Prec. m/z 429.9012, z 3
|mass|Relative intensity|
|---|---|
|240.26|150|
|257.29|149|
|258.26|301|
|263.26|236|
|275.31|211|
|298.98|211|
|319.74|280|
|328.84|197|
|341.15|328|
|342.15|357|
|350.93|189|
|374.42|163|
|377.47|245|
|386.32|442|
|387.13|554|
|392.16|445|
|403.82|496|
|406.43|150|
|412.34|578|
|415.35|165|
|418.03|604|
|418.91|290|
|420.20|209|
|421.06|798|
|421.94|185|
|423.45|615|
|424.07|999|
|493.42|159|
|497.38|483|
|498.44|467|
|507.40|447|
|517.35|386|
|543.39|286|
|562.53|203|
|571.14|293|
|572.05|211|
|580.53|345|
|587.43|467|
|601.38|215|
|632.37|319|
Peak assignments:
m/z 275.31: y(2) +QK
m/z 517.35: y(4) +IE
m/z 632.37: y(5) +D
m/z 415.35: b(3) +ERE
m/z 543.39: b(4) +K
m/z 328.84: b(5)^2+ +L
m/z 386.32: b(6)^2+ +D
m/z 507.40: b(8)^2+ +IE
m/z 257.29: y(2)-H2O
m/z 319.74: b(5)-H2O^2+
m/z 377.47: b(6)-H2O^2+
m/z 562.53: b(9)-H2O^2+
m/z 387.13: a(3) or y(9)^3+
m/z 424.07: precursor-H2O^3+
Matches:
* EREKLDIEQK 0.90
* KEEKDAALQQK 0.05
Different peptides fit this precursor.
Calculated mass: 1286.6830 Da
Precursor mass error: -1.0 ppm
Backbone bonds with an ion: 5 of 9
Neutral mass: 1286.682 Da

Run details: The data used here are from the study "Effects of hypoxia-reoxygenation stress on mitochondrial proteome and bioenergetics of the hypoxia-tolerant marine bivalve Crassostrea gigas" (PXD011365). The sample analysed here came from Magallana gigas. Sample details: material: gill mitochondria; extract: phosphoprotein-enriched mitochondrial proteins. The protease used was trypsin. Fragment tolerance: 0.5 m/z.